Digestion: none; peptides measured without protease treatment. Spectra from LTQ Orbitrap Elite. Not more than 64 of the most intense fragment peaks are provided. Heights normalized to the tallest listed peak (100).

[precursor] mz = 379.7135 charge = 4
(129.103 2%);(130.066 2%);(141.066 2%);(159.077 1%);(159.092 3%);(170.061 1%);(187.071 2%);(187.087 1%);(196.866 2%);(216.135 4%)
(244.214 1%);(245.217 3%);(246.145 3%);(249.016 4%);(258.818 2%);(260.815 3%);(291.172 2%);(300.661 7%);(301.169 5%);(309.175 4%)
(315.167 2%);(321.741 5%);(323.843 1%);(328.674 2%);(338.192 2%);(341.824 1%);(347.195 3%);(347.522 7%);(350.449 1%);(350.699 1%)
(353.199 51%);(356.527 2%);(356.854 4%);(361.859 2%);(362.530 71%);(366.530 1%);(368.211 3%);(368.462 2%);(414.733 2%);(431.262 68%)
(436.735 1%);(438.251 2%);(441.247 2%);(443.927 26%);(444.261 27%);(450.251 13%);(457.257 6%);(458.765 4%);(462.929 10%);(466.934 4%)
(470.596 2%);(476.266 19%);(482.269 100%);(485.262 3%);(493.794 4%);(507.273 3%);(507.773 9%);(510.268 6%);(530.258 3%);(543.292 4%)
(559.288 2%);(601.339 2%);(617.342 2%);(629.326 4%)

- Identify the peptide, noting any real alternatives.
  ADKTNVKAAWGKVGA
Probability: 99%

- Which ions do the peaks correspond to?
  159.077 a2, 159.092 imm. W, 187.071 b2, 216.135 y5^2, 246.145 y3, 300.661 y6-17^2, 309.175 y6^2, 315.167 b3, 362.530 b10^3, 414.733 b8^2, 431.262 y5, 441.247 b9-18^2, 443.927 y13^3, 444.261 y9^2, 450.251 b9^2, 457.257 b13^3, 476.266 b14^3, 482.269 y14^3, 493.794 y10^2, 530.258 b5, 543.292 b10^2, 601.339 y12^2, 617.342 y6, 629.326 b6

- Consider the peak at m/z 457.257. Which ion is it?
  For m/z 457.257, the assignment is b13^3: the first 13 residues (ADKTNVKAAWGKV), charge 3+.

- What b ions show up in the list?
  b2, b3, b5, b6, b8, b9, b10, b13 and b14.

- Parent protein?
  Hemoglobin subunit alpha (HBA1, P69905), residues 6 to 20.

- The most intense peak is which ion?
  Peak m/z 482.269 -> y14^3: the last 14 residues (DKTNVKAAWGKVGA), charge 3+.